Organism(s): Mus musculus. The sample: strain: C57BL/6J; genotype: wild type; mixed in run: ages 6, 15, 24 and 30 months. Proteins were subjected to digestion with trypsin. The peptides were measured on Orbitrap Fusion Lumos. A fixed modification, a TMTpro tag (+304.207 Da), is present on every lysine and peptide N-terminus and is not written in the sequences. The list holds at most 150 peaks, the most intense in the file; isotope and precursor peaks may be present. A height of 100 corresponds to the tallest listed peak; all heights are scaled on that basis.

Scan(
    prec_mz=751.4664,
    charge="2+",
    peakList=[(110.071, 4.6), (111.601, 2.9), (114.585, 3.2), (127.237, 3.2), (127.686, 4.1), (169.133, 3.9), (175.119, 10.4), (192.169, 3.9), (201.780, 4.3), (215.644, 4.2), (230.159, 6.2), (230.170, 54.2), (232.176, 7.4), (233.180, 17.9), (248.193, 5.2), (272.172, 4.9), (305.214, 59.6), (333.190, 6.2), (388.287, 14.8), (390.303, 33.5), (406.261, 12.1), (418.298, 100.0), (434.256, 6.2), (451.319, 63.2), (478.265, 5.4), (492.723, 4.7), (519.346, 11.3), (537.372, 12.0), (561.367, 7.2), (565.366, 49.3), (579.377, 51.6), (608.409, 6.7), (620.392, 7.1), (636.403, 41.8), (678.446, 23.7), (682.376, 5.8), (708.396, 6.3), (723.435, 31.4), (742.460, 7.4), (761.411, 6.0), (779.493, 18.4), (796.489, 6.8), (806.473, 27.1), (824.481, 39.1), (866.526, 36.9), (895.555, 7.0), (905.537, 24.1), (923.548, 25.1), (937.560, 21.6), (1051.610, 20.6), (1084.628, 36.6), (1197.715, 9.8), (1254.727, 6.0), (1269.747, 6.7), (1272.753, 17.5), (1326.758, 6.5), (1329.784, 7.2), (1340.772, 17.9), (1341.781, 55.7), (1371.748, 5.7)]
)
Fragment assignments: 451.319 y1, 579.377 y2, 678.446 y3, 779.493 y4, 866.526 y5, 937.560 y6, 1084.628 y7, 418.298 b1, 565.366 b2, 636.403 b3, 723.435 b4, 824.481 b5, 923.548 b6, 1051.610 b7, 561.367 y2-H2O, 806.473 b5-H2O, 905.537 b6-H2O, 390.303 a1, 537.372 a2, 608.409 a3, 796.489 a5, 895.555 a6, 742.460 parent-H2O++, 305.214 tag ion
Best candidate: LFASTVQK
Probability: 99%
Modifications: only the fixed ones
Chemical formula: C57[13C]14H118N12[15N]4O18
Calculated monoisotopic mass: 1500.9161 Da
Explained intensity: 68%
Cleavages seen: 7 of 7
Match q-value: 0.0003
Precursor neutral mass: 1500.918 Da
Order taken from the database: none